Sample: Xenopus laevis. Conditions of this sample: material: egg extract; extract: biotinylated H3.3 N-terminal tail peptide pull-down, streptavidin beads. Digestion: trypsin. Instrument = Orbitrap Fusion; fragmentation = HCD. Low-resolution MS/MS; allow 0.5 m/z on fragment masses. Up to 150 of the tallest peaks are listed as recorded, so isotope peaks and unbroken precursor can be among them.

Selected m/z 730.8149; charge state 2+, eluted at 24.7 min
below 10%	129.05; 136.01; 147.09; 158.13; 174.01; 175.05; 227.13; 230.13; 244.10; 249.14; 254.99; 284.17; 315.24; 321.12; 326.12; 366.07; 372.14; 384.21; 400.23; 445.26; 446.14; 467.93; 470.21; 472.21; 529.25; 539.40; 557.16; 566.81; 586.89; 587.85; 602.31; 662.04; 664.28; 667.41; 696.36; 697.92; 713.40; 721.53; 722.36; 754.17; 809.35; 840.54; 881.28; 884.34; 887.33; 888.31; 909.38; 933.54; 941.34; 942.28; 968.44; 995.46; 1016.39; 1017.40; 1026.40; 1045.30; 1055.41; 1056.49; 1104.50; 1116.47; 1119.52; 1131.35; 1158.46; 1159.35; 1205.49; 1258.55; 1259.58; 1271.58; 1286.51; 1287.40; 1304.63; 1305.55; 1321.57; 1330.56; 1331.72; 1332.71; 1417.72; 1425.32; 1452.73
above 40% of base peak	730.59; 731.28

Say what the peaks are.
  586.89 y9++
  1016.39 y8
  136.01 immonium Y
  175.05 y1
  721.53 precursor-H2O++
  887.33 y7
  881.28 b7
  1017.40 y8 iso1
  1158.46 b9
  445.26 b3
  1287.40 y10
  174.01 b1
  557.16 b4-NH3
  1026.40 b8-H2O
  1286.51 b10
  1159.35 b9 iso1

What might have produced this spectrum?
[Acetyl]-MDREYGSYNQR, probability 99%

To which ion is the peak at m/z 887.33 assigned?
Identity of m/z 887.33: y7 - the last 7 residues (YGSYNQR), charge 1+.

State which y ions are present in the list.
y1, y7, y8, y9 and y10.

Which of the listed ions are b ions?
b1, b3, b7, b9 and b10.

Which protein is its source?
DBIRD complex subunit ZNF326 (znf326, A2RV70), residues 1 to 11; the same sequence is also encoded elsewhere (other genes: 1).